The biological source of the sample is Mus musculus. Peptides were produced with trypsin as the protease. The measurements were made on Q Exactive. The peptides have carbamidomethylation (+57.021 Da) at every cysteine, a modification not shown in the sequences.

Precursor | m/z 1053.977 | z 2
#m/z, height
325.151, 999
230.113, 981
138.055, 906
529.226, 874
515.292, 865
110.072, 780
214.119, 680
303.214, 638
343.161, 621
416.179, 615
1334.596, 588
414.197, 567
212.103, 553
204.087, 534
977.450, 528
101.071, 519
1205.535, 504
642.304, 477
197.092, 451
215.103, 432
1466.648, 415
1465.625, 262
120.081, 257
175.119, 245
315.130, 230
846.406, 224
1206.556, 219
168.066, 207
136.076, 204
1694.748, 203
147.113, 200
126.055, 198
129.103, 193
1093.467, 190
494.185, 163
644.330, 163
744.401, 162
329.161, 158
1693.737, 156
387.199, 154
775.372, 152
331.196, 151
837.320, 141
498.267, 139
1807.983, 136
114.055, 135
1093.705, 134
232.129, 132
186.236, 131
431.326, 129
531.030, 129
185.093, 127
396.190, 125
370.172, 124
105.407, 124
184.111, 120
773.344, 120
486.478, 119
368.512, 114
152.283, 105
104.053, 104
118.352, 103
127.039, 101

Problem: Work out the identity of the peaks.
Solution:
* 147.113 = y1
* 303.214 = y2
* 515.292 = y4
* 644.330 = y5
* 775.372 = y6
* 846.406 = y7
* 977.450 = y8
* 1334.596 = y11
* 1465.625 = y12
* 1693.737 = y14
* 114.055 = b1
* 215.103 = b2
* 343.161 = b3
* 414.197 = b4
* 529.226 = b5
* 642.304 = b6
* 773.344 = b7
* 129.103 = y1-H2O
* 498.267 = y4-NH3
* 197.092 = b2-H2O
* 325.151 = b3-H2O
* 396.190 = b4-H2O
* 212.103 = internal-TQ-H2O
* 230.113 = internal-TQ
* 315.130 = internal-QAD
* 416.179 = internal-TQAD
* 101.071 = imm. Q
* 104.053 = imm. M
* 1694.748 = y14 isotope

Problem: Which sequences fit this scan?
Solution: [Acetyl]-ATQADLMELDMAMEPDRK (prob. 0.99)